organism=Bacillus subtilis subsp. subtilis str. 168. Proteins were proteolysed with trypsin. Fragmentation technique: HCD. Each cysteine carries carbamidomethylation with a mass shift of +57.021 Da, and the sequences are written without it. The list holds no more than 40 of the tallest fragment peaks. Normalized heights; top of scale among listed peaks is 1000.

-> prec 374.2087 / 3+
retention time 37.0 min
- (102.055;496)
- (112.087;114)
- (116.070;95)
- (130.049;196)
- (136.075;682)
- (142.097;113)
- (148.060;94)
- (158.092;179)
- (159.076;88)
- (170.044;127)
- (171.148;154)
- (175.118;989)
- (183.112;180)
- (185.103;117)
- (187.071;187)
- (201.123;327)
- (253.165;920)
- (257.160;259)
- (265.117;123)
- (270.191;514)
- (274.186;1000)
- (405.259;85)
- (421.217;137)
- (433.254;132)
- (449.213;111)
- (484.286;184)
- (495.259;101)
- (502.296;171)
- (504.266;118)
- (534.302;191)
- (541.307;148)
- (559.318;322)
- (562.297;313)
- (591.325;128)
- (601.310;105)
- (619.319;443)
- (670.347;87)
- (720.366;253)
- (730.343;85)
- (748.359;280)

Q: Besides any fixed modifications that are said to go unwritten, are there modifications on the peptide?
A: Modifications to report: none.

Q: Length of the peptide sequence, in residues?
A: 9 residues.

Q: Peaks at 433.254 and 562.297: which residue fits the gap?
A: The difference is 129.043, which corresponds to glutamate (E), residue mass 129.043.

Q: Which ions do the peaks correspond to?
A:
  274.186 y2
  175.118 y1
  253.165 b2-NH3
  136.075 Y immonium
  270.191 b2
  102.055 E immonium
  619.319 b5
  559.318 y5
  562.297 b4
  748.359 b6
  257.160 y2-NH3
  720.366 a6
  534.302 a4
  187.071 int EG
  484.286 y4-H2O
  158.092 y1-NH3
  502.296 y4
  541.307 y5-H2O
  433.254 b3
  591.325 a5
  504.266 y8(2+)
  112.087 R-NH3 immonium
  449.213 int RYE
  601.310 b5-H2O
  495.259 y8-H2O(2+)
  159.076 int EG-CO
  670.347 y6-H2O
  405.259 a3
  730.343 b6-H2O

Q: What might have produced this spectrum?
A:
1) IRYEGEVVR, probability 99%

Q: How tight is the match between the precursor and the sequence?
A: The theoretical value, m/z 374.2085, yields a relative error of +0.5 ppm.

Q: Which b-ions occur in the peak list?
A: b2, b3, b4, b5 and b6.

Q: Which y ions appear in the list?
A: y1, y2, y4, y5 and y8.

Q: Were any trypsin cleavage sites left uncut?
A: Missed cleavage count: 1; located after R2.